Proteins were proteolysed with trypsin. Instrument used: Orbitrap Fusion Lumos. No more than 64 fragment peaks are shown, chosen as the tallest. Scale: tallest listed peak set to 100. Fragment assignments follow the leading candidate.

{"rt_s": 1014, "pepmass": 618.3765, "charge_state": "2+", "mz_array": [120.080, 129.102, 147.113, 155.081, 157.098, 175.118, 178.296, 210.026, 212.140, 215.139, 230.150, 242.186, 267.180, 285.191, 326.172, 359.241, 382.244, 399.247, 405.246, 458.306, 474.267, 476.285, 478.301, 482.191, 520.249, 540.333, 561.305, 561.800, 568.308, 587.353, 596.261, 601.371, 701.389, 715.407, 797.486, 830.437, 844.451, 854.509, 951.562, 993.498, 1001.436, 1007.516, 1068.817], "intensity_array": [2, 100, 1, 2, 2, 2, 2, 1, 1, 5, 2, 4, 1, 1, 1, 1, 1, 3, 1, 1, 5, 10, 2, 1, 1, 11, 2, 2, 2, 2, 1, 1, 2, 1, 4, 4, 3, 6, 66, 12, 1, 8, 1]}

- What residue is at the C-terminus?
  Arginine, i.e. R.

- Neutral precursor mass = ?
  Evaluating 2 × (m/z − 1.00728) gives 1234.738 Da.

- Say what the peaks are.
    175.118 y1
  474.267 y4
  587.353 y5
  797.486 y7
  399.247 y7++
  854.509 y8
  951.562 y9
  476.285 y9++
  540.333 y10++
  157.098 b2
  285.191 b3
  382.244 b4
  267.180 b3-H2O
  129.102 a2
  155.081 internal PG
  478.301 internal PGPIL

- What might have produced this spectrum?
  {"GVKPGPILPTTR": "near certain"}
Apparently also in the isolation window: TKYENELALR/2 at m/z 618.83, with b2 230.150, y3 359.241, y6 715.407, y7 844.451, y8 1007.516